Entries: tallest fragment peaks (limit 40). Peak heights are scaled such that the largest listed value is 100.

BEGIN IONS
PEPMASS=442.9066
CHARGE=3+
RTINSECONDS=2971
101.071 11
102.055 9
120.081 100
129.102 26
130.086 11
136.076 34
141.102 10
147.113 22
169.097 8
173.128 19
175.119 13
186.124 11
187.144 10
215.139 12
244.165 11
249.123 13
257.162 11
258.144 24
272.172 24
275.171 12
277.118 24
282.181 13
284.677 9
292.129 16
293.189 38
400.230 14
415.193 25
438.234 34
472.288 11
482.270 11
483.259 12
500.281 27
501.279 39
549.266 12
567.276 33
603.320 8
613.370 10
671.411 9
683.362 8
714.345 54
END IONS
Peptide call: (+57.02)-LKNSLFEYQK, possible, 40% or LK(+57.02)NSLFEYQK, unlikely, 35% or anything else, unlikely, 25%
Measured neutral mass: 1325.698 Da
Fragment matches for the first candidate: 120.08 F immonium; 714.35 y5; 438.23 y3; 136.08 Y immonium; 567.28 y4; 500.28 b4; 129.10 y1-H2O; 258.14 y2-NH3; 277.12 int(FE); 147.11 y1; 292.13 int(YQ); 282.18 b2-NH3; 249.12 int(FE-CO); 483.26 b4-NH3; 549.27 y4-H2O; 275.17 y2; 130.09 y1-NH3; 482.27 b4-H2O; 472.29 a4; 257.16 y2-H2O; 101.07 Q immonium; 613.37 b5; 141.10 b2-H2O++; 102.06 E immonium

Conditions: Material from Homo sapiens was analysed. Proteins were digested with trypsin. Acquired on Q Exactive HF.